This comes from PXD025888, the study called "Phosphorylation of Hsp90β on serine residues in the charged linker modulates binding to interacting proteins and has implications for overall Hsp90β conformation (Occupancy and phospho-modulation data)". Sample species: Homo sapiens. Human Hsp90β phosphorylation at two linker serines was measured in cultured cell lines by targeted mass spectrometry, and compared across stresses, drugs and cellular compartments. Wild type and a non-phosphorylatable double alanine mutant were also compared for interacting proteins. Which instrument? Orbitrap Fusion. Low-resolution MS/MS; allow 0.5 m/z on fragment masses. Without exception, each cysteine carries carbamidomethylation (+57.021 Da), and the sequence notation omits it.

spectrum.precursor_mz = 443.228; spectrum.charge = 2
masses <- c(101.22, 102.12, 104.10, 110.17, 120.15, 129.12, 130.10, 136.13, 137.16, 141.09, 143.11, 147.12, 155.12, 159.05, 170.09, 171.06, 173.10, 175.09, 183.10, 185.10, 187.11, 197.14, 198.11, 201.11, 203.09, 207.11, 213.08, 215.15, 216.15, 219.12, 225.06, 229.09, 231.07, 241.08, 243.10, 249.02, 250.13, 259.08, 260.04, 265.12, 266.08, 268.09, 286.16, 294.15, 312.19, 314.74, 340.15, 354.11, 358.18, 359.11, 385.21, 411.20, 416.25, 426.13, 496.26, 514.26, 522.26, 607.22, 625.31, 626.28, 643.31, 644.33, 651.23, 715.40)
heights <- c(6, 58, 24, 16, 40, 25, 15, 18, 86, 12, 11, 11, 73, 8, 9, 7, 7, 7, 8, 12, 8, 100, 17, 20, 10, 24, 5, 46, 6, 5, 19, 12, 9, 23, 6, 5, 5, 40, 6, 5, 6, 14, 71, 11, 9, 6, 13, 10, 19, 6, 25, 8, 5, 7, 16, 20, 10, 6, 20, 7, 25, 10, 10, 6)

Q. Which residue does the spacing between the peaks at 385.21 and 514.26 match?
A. A gap of 129.05 fits glutamate (E), residue mass 129.04.

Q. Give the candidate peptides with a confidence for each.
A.
* ELEEVMK(+8) (99%)

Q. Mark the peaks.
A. a1+ 102.12; immonium M 104.10; y1-H2O+ 137.16; y1+ 155.12; a2+ 215.15; b2-H2O+ 225.06; b2+ 243.10; y2+ 286.16; b3-H2O+ 354.11; y3+ 385.21; y4-H2O+ 496.26; y4+ 514.26; y5-H2O+ 625.31; y5+ 643.31; y5+ iso1 644.33

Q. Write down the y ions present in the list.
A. y1, y2, y3, y4 and y5.